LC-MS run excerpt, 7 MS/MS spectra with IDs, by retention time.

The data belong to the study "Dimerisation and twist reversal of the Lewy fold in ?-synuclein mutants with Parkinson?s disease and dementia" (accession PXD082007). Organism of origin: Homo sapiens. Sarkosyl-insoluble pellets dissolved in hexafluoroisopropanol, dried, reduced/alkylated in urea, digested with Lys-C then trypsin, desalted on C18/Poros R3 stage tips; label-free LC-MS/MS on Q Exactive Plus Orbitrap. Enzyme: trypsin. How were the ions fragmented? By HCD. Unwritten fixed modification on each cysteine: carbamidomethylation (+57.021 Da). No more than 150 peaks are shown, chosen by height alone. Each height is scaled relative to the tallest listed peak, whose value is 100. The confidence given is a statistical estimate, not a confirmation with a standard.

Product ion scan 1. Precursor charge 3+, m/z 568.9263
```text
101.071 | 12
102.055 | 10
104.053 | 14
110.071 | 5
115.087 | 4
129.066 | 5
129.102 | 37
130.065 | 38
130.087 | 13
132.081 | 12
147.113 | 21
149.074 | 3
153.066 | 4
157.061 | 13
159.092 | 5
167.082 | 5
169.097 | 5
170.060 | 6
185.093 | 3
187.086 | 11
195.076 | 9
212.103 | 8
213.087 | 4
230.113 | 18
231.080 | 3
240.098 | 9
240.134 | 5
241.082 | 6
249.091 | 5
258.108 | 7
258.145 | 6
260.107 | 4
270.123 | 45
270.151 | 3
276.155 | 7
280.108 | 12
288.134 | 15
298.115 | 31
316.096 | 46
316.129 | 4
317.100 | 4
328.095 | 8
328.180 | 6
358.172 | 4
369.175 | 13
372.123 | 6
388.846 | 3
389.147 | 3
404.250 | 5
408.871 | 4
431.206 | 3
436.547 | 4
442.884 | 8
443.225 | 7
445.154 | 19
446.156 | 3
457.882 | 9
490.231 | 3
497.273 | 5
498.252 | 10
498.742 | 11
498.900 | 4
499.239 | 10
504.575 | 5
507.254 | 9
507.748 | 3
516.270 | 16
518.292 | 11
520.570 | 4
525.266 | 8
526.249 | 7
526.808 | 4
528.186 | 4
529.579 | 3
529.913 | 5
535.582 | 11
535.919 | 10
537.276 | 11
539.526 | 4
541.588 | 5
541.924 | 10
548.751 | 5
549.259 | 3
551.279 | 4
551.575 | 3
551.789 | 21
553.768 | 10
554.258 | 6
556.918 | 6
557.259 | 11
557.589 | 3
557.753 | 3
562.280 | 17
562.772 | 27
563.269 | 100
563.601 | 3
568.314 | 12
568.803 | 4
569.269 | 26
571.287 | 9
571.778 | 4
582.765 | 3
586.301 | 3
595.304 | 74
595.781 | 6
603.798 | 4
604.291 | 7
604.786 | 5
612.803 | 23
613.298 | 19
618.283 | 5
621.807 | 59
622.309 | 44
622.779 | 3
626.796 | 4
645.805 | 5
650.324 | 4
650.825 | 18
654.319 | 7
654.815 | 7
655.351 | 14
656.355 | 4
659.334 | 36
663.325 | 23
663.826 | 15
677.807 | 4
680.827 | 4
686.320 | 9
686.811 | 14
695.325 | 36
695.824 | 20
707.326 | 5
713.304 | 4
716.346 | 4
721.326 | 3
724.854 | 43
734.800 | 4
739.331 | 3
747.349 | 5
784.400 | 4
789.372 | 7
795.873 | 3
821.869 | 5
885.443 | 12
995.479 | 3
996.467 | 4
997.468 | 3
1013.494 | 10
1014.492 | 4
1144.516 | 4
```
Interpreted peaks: y1 +K (147.113) | y2 +E (276.155) | y3 +K (404.250) | y4 +N (518.292) | y5 +H (655.351) | y5^2+ (328.180) | y6 +E (784.400) | y7 +T (885.443) | y7^2+ (443.225) | y8 +Q (1013.494) | y8^2+ (507.254) | y9^2+ +Q (571.287) | y10^2+ +T (621.807) | y11^2+ +M(ox) (695.325) | b2 +EW (316.129) | y1-H2O (129.102) | y1-NH3 (130.087) | y2-H2O (258.145) | y8-NH3 (996.467) | y8-H2O^2+ (498.252) | y8-NH3^2+ (498.742) | y9-H2O^2+ (562.280) | y9-NH3^2+ (562.772) | y10-H2O^2+ (612.803) | y11-CH4SO^2+ (663.325) | y11-H2O^2+ (686.320) | y11-NH3^2+ (686.811) | b2-H2O (298.115) | b3-H2O (445.154) | a1 (102.055) | a2 (288.134) | TQQ internal (358.172) | imm. Q (101.071) | imm. M (104.053) | imm. H (110.071) | imm. W (159.092) | b3-H2O 13C (446.156) | y8-NH3^2+ 13C (499.239) | y10^2+ 13C (622.309) | y5 13C (656.355) | y11-CH4SO^2+ 13C (663.826) | y11^2+ 13C (695.824) | y8-NH3 13C (997.468) | y8 13C (1014.492)
Proposed sequence: EWM(ox)TQQTEHNKEK
P(correct): 0.99
Monoisotopic mass: 1703.7573 Da
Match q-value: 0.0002
Organism: Homo sapiens

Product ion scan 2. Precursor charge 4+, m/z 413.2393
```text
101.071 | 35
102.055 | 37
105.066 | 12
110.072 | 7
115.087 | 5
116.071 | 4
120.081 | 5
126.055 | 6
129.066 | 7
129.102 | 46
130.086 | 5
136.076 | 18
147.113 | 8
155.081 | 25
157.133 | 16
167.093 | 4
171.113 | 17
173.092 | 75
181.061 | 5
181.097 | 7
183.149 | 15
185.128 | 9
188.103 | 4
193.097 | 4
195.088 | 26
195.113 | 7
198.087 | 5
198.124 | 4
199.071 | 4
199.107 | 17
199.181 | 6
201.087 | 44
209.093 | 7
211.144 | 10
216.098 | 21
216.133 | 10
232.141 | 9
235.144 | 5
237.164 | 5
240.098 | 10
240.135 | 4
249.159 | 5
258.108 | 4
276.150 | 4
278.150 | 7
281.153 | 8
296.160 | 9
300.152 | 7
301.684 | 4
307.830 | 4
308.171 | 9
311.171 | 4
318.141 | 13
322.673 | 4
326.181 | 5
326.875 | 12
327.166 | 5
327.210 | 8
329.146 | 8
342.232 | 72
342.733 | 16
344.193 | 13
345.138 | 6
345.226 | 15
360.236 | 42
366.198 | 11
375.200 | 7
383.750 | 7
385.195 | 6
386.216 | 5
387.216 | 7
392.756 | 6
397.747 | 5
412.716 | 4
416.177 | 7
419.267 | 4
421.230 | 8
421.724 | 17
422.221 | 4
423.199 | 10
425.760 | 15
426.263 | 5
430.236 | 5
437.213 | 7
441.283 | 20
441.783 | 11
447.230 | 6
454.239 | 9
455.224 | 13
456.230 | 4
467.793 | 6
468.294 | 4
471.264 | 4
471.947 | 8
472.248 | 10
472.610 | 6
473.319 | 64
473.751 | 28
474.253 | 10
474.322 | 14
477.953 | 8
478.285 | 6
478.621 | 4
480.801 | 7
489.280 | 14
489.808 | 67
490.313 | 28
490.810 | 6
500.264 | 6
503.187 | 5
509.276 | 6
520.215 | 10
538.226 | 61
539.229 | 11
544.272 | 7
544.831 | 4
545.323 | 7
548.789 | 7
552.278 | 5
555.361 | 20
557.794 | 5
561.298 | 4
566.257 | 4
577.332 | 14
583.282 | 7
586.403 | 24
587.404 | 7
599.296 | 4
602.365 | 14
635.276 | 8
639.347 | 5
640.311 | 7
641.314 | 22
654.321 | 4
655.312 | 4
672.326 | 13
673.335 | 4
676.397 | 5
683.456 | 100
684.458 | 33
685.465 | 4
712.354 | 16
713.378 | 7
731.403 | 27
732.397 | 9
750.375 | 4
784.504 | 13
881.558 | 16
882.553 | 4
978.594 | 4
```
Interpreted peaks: y1 +K (147.113) | y3 +GR (360.236) | y4 +L (473.319) | y4^2+ (237.164) | y5 +L (586.403) | y6 +P (683.456) | y6^2+ (342.232) | y7 +T (784.504) | y7^2+ (392.756) | y8 +P (881.558) | y8^2+ (441.283) | y9^2+ +P (489.808) | y9^3+ (326.875) | b2 +AE (201.087) | b3 +Q (329.146) | b4 +S (416.177) | b5 +K (544.272) | b6 +Q (672.326) | b7^2+ +P (385.195) | y1-H2O (129.102) | y1-NH3 (130.086) | y7-H2O^2+ (383.750) | y9-H2O^2+ (480.801) | y10-H2O^2+ (544.831) | y10-NH3^2+ (545.323) | b6-H2O (654.321) | a2 (173.092) | LG internal (171.113) | PT-H2O internal (181.097) | PL-CO internal (183.149) | QS-CO internal (188.103) | PP internal (195.113) | QS-H2O internal (198.087) | SK-H2O internal (198.124) | PT internal (199.107) | PL internal (211.144) | QS internal (216.098) | SK internal (216.133) | EQ-H2O internal (240.098) | EQ internal (258.108) | PPT-H2O internal (278.150) | PPT internal (296.160) | QSK-H2O internal (326.181) | QSK internal (344.193) | EQS internal (345.138) | QSKQ internal (472.248) | imm. Q (101.071) | imm. E (102.055) | y9^3+ 13C (327.210) | y6^2+ 13C (342.733) | y8^2+ 13C (441.783) | y4 13C (474.322) | y9^2+ 13C (490.313) | y5 13C (587.404) | b6 13C (673.335) | y6 13C (684.458) | y6 13C2 (685.465)
Proposed sequence: AEQSKQPPTPLLGRK
P(correct): 0.99
Monoisotopic mass: 1648.9261 Da
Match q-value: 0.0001
Organism: Homo sapiens

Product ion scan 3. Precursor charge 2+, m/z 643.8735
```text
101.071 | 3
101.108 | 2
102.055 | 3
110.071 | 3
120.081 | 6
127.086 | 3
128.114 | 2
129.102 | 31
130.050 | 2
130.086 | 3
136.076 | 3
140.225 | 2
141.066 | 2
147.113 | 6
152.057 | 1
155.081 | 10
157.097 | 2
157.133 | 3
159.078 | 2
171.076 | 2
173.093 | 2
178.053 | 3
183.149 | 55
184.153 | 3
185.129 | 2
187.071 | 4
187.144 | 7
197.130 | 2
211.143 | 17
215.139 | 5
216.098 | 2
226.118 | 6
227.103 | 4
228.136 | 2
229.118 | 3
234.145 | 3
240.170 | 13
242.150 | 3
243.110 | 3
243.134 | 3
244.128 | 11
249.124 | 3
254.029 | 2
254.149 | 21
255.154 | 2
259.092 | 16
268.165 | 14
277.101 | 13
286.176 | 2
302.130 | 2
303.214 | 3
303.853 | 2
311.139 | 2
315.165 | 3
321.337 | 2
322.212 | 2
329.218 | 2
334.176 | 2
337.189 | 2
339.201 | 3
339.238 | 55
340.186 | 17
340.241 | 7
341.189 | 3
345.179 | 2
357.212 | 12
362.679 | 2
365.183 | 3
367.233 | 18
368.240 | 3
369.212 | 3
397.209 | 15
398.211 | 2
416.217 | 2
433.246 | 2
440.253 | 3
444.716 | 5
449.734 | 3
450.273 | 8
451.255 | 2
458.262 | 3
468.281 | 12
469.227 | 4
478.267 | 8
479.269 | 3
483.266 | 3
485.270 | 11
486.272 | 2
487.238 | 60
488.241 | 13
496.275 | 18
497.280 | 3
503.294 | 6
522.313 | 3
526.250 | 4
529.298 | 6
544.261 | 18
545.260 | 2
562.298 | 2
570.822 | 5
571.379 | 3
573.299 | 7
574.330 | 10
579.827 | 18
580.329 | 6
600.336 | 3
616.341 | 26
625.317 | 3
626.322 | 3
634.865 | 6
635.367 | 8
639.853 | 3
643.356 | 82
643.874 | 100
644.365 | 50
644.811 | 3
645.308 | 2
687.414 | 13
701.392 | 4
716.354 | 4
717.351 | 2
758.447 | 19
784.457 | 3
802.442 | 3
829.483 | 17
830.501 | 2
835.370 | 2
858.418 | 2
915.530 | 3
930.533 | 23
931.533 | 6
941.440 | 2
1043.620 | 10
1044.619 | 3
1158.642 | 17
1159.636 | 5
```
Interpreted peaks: y1 +K (147.113) | y2 +R (303.214) | y4 +AE (503.294) | y5 +A (574.330) | y6 +L (687.414) | y7 +A (758.447) | y8 +A (829.483) | y9 +T (930.533) | y10 +I (1043.620) | y10^2+ (522.313) | y11 +D (1158.642) | y11^2+ (579.827) | b2 +KD (244.128) | b3 +I (357.212) | b4 +T (458.262) | b5 +A (529.298) | b6 +A (600.336) | b8 +LA (784.457) | b11^2+ +AER (570.822) | y1-H2O (129.102) | y1-NH3 (130.086) | b2-H2O (226.118) | b2-NH3 (227.103) | b3-H2O (339.201) | b3-NH3 (340.186) | b4-H2O (440.253) | a1 (101.108) | a3 (329.218) | precursor-H2O^2+ (634.865) | precursor-NH3^2+ (635.367) | precursor^2+ (643.874) | ITA-H2O internal (268.165) | ITA internal (286.176) | imm. E (102.055) | b3-NH3 13C (341.189) | y11^2+ 13C (580.329) | y9 13C (931.533) | y10 13C (1044.619) | y11 13C (1159.636)
Proposed sequence: KDITAALAAERK
P(correct): 0.99
Monoisotopic mass: 1285.7354 Da
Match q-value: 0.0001
Organism: Homo sapiens

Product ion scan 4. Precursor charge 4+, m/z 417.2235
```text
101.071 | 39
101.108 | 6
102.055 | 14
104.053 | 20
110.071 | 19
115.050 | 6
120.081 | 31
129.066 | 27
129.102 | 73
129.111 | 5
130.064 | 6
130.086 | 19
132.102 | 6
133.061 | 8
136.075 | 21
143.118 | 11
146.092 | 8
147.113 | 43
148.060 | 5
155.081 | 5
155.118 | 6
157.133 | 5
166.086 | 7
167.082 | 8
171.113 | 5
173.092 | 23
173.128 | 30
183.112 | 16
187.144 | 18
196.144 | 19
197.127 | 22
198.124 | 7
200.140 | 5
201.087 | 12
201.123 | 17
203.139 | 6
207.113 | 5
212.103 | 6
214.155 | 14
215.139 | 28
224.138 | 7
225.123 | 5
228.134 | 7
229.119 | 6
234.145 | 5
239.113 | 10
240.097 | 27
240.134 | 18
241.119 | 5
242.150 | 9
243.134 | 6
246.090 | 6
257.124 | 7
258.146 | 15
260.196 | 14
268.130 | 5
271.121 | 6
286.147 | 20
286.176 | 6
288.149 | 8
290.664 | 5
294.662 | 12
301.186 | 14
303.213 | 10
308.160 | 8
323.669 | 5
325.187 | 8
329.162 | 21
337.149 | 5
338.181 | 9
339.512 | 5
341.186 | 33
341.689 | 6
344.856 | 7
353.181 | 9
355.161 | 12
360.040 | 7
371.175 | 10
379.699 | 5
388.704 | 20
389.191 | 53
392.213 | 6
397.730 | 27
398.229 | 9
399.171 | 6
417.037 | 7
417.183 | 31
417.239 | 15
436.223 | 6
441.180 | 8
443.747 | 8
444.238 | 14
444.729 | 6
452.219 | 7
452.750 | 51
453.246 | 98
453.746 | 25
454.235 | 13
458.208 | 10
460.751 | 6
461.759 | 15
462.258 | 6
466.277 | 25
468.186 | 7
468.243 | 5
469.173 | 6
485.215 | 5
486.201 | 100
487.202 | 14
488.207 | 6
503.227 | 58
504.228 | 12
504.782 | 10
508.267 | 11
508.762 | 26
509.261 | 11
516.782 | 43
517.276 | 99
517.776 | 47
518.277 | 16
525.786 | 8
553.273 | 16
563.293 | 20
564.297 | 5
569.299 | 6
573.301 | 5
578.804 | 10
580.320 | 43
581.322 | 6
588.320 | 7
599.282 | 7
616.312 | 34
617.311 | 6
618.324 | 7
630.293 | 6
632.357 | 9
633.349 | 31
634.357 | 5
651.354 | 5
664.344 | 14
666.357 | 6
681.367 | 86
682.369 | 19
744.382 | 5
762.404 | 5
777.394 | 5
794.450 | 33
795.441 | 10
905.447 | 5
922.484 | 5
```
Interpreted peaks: y1 +K (147.113) | y2 +R (303.213) | y3 +Y (466.277) | y4 +N (580.320) | y4^2+ (290.664) | y5 +T (681.367) | y5^2+ (341.186) | y6 +L (794.450) | y6^2+ (397.730) | y7^2+ +Q (461.759) | y8^2+ +Q (525.786) | b2 +KE (258.146) | b4 +MN (503.227) | b5 +I (616.312) | y1-H2O (129.102) | y1-NH3 (130.086) | y4-NH3 (563.293) | y5-NH3 (664.344) | y7-H2O^2+ (452.750) | y7-NH3^2+ (453.246) | y8-H2O^2+ (516.782) | y8-NH3^2+ (517.276) | b2-H2O (240.134) | b2-NH3 (241.119) | b3-H2O (371.175) | b4-H2O (485.215) | b4-NH3 (486.201) | b5-NH3 (599.282) | a1 (101.108) | a5 (588.320) | LT-CO internal (187.144) | LT-H2O internal (197.127) | NI-CO internal (200.140) | IQ-CO internal (214.155) | LT internal (215.139) | NI internal (228.134) | IQ internal (242.150) | MN internal (246.090) | QQ internal (257.124) | imm. Q (101.071) | imm. E (102.055) | imm. M (104.053) | imm. Y (136.075) | y5^2+ 13C (341.689) | y6^2+ 13C (398.229) | y7-NH3^2+ 13C (453.746) | y7^2+ 13C (462.258) | b4-NH3 13C (487.202) | b4-NH3 13C2 (488.207) | b4 13C (504.228) | y8-NH3^2+ 13C (517.776) | y8-NH3^2+ 13C2 (518.277) | y4-NH3 13C (564.297) | y4 13C (581.322) | b5 13C (617.311) | y5 13C (682.369)
Proposed sequence: KEMNIQQLTNYRK
P(correct): 0.99
Monoisotopic mass: 1664.8668 Da
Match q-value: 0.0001
Organism: Homo sapiens

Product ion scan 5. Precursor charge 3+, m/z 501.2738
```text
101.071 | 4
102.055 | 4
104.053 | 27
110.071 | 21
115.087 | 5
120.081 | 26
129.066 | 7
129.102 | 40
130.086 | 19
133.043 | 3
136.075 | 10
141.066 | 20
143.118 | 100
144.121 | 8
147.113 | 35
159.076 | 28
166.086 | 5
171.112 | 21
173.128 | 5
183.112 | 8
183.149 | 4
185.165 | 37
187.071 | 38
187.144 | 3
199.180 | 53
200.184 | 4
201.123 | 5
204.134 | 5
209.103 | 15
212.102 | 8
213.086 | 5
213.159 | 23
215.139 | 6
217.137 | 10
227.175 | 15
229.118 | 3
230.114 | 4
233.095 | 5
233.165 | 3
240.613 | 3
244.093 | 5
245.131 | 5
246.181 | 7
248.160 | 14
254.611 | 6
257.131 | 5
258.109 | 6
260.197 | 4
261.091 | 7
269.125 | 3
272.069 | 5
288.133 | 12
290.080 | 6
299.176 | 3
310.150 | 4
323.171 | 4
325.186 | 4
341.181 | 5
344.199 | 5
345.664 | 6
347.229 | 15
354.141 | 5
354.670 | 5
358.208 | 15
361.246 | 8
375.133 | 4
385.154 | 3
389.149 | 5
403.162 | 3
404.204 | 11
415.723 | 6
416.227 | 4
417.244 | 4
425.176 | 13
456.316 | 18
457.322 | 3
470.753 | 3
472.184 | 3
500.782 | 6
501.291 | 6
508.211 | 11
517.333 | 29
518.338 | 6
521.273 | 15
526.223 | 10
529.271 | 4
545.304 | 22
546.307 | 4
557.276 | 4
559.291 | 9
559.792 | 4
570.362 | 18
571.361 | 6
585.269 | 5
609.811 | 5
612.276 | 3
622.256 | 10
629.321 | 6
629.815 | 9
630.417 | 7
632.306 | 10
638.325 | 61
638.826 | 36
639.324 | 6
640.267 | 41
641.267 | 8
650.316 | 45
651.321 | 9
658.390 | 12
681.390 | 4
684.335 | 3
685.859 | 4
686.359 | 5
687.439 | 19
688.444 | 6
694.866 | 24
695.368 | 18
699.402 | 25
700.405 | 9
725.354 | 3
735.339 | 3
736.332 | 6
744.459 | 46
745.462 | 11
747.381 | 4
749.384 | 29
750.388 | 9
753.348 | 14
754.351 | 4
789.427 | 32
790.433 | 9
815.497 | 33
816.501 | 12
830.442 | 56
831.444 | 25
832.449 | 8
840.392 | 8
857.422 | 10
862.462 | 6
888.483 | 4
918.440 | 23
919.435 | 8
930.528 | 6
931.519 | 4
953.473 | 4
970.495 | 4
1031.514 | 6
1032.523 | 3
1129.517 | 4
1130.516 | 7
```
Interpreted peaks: y1 +K (147.113) | y3 +PN (358.208) | y5 +GN (529.271) | y8 +GRD (857.422) | y10^2+ +FL (559.291) | y11^2+ +T (609.811) | y12^2+ +G (638.325) | y13^2+ +L (694.866) | b2 +IL (227.175) | y1-H2O (129.102) | y1-NH3 (130.086) | y3-NH3 (341.181) | y8-NH3 (840.392) | y9-NH3 (953.473) | y12-H2O^2+ (629.321) | y12-NH3^2+ (629.815) | y13-H2O^2+ (685.859) | y13-NH3^2+ (686.359) | a2 (199.180) | GNP internal (269.125) | imm. F (120.081) | a2 13C (200.184) | y10^2+ 13C (559.792) | y12^2+ 13C (638.826) | y12^2+ 13C2 (639.324) | y13^2+ 13C (695.368)
Proposed sequence: ILGTFLGRDGNPNK
P(correct): 0.99
Monoisotopic mass: 1500.8049 Da
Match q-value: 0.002
Organism: Homo sapiens

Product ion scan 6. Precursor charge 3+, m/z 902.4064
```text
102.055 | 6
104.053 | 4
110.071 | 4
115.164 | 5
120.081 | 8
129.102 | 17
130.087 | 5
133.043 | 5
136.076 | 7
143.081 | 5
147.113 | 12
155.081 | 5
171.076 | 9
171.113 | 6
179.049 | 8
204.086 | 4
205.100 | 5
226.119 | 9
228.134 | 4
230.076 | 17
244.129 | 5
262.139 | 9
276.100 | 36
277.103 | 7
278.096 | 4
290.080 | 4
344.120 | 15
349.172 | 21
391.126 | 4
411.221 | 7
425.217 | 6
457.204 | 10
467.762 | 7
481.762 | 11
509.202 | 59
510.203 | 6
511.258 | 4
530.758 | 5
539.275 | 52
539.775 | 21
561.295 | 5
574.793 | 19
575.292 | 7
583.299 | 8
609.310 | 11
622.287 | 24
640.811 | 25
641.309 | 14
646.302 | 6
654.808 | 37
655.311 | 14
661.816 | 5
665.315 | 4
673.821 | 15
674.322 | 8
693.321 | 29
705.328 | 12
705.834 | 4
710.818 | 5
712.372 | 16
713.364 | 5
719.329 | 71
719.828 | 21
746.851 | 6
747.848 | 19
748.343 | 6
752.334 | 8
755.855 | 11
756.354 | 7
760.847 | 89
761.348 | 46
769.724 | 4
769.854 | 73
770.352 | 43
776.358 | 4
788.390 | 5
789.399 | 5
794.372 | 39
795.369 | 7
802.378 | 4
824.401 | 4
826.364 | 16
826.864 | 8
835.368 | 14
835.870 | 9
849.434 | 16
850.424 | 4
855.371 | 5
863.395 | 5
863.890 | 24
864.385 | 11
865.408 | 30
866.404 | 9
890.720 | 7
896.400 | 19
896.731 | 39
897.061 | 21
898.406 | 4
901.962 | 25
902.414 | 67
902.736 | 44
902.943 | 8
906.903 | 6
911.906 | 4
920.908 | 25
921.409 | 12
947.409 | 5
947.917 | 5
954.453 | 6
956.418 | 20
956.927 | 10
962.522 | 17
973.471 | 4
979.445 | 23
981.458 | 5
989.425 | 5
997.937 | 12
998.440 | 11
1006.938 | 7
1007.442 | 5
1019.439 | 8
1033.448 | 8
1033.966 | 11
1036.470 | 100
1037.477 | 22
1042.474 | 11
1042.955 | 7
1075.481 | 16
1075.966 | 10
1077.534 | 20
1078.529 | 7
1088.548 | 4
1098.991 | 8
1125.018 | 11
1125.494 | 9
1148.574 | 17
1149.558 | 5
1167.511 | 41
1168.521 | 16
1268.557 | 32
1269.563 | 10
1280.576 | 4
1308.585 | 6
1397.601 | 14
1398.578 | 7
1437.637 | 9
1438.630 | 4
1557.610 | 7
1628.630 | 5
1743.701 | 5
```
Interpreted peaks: y1 +K (147.113) | y2 +D (262.139) | y3 +S (349.172) | y4 +C (509.202) | y5 +I (622.287) | y6 +A (693.321) | y7 +T (794.372) | y8 +A (865.408) | y9 +N (979.445) | y10 +G (1036.470) | y11 +M (1167.511) | y12 +T (1268.557) | y13 +E (1397.601) | y16 +DAC (1743.701) | y19^2+ +RHL (1075.481) | y20^2+ +V (1125.018) | b2 +DN (230.076) | b3 +N (344.120) | b4 +L (457.204) | b6 +VR (712.372) | b7 +H (849.434) | b7^2+ (425.217) | b8 +L (962.522) | b8^2+ (481.762) | b9 +D (1077.534) | b9^2+ (539.275) | b10 +A (1148.574) | b10^2+ (574.793) | b11^2+ +C (654.808) | b12 +E (1437.637) | b12^2+ (719.329) | b13^2+ +T (769.854) | b14^2+ +M (835.368) | b15^2+ +G (863.890) | b16^2+ +N (920.908) | b17^2+ +A (956.418) | b18^2+ +T (1006.938) | b19^2+ +A (1042.474) | y1-H2O (129.102) | y1-NH3 (130.087) | y2-H2O (244.129) | y7-H2O (776.358) | y10-NH3 (1019.439) | b9-NH3^2+ (530.758) | b11-NH3^2+ (646.302) | b12-NH3^2+ (710.818) | b13-H2O^2+ (760.847) | b14-H2O^2+ (826.364) | b15-NH3^2+ (855.371) | b16-H2O^2+ (911.906) | b17-H2O^2+ (947.409) | b18-H2O^2+ (997.937) | b19-H2O^2+ (1033.448) | b19-NH3^2+ (1033.966) | precursor-H2O^3+ (896.400) | precursor-NH3^3+ (896.731) | NL internal (228.134) | CE internal (290.080) | CET internal (391.126) | imm. E (102.055) | imm. M (104.053) | imm. H (110.071) | imm. C(cam) (133.043) | y4 13C (510.203) | b9^2+ 13C (539.775) | b10^2+ 13C (575.292) | b11^2+ 13C (655.311) | b12^2+ 13C (719.828) | b13-H2O^2+ 13C (761.348) | b13^2+ 13C (770.352) | y7 13C (795.369) | b14-H2O^2+ 13C (826.864) | b14^2+ 13C (835.870) | b15^2+ 13C (864.385) | y8 13C (866.404) | precursor-NH3^3+ 13C (897.061) | b16^2+ 13C (921.409) | b17-H2O^2+ 13C (947.917) | b17^2+ 13C (956.927) | b18-H2O^2+ 13C (998.440) | b18^2+ 13C (1007.442) | y10 13C (1037.477) | b9 13C (1078.529) | y11 13C (1168.521) | y12 13C (1269.563) | b12 13C (1438.630)
Proposed sequence: DNNLVRHLDACETMGNATAICSDK
P(correct): 0.99
Monoisotopic mass: 2704.2003 Da
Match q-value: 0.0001

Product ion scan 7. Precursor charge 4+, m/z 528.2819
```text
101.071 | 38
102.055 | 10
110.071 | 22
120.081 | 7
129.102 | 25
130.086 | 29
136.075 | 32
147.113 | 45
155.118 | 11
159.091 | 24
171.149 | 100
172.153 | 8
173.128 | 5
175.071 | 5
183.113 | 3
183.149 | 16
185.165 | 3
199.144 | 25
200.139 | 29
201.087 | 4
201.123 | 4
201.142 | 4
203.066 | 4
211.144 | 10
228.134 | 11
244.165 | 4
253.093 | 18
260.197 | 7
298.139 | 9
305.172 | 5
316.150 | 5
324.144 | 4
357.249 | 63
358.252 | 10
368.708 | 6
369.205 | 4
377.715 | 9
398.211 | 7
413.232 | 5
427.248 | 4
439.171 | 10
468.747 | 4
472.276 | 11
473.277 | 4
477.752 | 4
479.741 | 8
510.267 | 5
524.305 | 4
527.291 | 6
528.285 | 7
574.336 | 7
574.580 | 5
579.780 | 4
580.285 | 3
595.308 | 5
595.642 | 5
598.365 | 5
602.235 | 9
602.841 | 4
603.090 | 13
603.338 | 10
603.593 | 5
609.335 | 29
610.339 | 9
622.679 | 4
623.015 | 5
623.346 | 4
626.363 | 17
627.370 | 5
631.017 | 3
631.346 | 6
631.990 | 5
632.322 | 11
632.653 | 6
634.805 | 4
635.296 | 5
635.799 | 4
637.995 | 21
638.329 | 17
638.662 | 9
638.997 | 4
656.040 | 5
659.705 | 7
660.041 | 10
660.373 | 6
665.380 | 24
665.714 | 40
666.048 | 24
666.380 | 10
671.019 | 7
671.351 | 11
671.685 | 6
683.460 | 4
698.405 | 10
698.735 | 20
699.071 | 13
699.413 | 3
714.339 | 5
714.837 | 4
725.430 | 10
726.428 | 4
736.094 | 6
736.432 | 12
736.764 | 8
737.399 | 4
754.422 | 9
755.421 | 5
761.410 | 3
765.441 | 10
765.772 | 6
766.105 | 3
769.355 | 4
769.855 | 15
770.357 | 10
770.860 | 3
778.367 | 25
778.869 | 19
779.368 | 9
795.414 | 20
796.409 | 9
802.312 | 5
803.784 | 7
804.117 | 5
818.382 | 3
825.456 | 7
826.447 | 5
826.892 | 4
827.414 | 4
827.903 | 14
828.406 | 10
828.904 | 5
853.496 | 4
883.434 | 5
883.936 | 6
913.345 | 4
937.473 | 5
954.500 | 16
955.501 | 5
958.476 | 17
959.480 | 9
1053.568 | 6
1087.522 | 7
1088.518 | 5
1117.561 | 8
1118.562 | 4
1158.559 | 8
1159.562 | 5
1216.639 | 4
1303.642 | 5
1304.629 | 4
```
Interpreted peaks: y1 +K (147.113) | y2 +I (260.197) | y3 +P (357.249) | y4 +D (472.276) | y5 +H (609.335) | y5^2+ (305.172) | y6 +W (795.414) | y6^2+ (398.211) | y7 +Y (958.476) | y7^2+ (479.741) | y8 +E (1087.522) | y9 +A (1158.559) | y9^2+ (579.780) | y14^3+ (595.308) | y15^3+ +Q (637.995) | y16^3+ +V (671.019) | b2 +VV (199.144) | b6 (725.430) | y1-H2O (129.102) | y1-NH3 (130.086) | y10-H2O^2+ (634.805) | y10-NH3^2+ (635.296) | a2 (171.149) | precursor^4+ (528.285) | PI-CO internal (183.149) | VQ-CO internal (200.139) | AE internal (201.087) | PI internal (211.144) | VQ internal (228.134) | HD internal (253.093) | WH internal (324.144) | WHD internal (439.171) | QERL internal (527.291) | YWHD internal (602.235) | imm. Q (101.071) | imm. E (102.055) | imm. H (110.071) | imm. Y (136.075) | imm. W (159.091) | a2 13C (172.153) | VQ-CO internal 13C (201.142) | y3 13C (358.252) | y4 13C (473.277) | y9^2+ 13C (580.285) | y14^3+ 13C (595.642) | y5 13C (610.339) | y10-NH3^2+ 13C (635.799) | y15^3+ 13C (638.329) | y15^3+ 13C2 (638.662) | y15^3+ 13C3 (638.997) | y16^3+ 13C (671.351) | y16^3+ 13C2 (671.685) | b6 13C (726.428) | y7 13C (959.480) | y8 13C (1088.518) | y9 13C (1159.562)
Proposed sequence: VVQERLVQAEYWHDPIK
P(correct): 0.99
Monoisotopic mass: 2109.1007 Da
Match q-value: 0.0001
Organism: Homo sapiens